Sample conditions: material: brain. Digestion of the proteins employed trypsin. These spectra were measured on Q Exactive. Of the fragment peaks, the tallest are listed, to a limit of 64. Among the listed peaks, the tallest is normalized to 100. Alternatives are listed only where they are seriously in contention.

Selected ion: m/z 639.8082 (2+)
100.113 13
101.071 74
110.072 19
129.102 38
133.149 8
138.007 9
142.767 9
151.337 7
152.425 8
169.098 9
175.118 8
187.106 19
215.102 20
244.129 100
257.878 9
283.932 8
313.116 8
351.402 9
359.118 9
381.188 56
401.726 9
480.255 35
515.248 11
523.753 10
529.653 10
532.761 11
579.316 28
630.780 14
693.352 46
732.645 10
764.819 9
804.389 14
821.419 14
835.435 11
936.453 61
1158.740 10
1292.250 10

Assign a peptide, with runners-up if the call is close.
  VDQDQNVVHPQ: 0.99

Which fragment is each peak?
{"244.129": "y2", "381.188": "y3", "480.255": "y4", "821.419": "y7", "936.453": "y8", "532.761": "y9(2+)", "215.102": "b2", "523.753": "y9-H2O(2+)", "187.106": "a2", "359.118": "int DQD", "101.071": "Q immonium", "110.072": "H immonium"}

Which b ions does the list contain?
b2.

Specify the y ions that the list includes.
y2, y3, y4, y7, y8 and y9.